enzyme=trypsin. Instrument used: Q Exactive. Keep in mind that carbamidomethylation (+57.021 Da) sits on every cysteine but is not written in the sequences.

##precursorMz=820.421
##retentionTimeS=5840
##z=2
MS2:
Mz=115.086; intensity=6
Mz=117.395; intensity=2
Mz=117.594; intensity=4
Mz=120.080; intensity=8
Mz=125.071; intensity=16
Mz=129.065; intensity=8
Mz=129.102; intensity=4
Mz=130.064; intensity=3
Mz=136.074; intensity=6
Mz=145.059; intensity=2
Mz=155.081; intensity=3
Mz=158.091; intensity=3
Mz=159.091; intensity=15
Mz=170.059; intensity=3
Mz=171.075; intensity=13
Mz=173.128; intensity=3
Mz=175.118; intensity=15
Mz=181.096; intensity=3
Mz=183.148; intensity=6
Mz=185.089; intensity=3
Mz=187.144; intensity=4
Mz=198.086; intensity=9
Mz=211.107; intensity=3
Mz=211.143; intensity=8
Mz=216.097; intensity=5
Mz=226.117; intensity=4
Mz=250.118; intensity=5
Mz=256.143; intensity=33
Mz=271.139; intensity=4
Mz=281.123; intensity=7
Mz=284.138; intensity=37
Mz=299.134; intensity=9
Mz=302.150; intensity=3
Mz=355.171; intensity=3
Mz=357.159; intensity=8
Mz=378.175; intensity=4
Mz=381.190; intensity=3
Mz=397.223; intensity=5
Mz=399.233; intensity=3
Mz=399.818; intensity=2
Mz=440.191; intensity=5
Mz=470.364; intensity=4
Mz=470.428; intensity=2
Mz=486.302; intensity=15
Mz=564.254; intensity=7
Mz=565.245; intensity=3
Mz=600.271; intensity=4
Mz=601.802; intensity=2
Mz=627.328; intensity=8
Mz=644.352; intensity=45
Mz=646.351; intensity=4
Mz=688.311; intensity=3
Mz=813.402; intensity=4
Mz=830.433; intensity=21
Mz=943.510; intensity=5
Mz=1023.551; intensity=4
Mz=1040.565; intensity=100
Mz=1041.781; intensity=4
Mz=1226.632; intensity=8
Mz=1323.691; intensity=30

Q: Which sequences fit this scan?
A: AGSTPWPLWPMQLR, 0.99

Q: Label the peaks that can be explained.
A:
m/z 175.118: y(1)
m/z 644.352: y(5)
m/z 830.433: y(6)
m/z 943.510: y(7)
m/z 1040.565: y(8)
m/z 1226.632: y(9)
m/z 1323.691: y(10)
m/z 129.065: b(2)
m/z 216.097: b(3)
m/z 600.271: b(6)
m/z 158.091: y(1)-NH3
m/z 399.233: y(3)-NH3
m/z 627.328: y(5)-NH3
m/z 813.402: y(6)-NH3
m/z 1023.551: y(8)-NH3
m/z 198.086: b(3)-H2O
m/z 299.134: b(4)-H2O
m/z 145.059: internal-GS
m/z 183.148: internal-PL-CO
m/z 211.143: internal-PL
m/z 256.143: internal-PW-CO
m/z 284.138: internal-PW
m/z 357.159: internal-PMQ
m/z 381.190: internal-PWP
m/z 397.223: internal-WPL
m/z 159.091: imm. W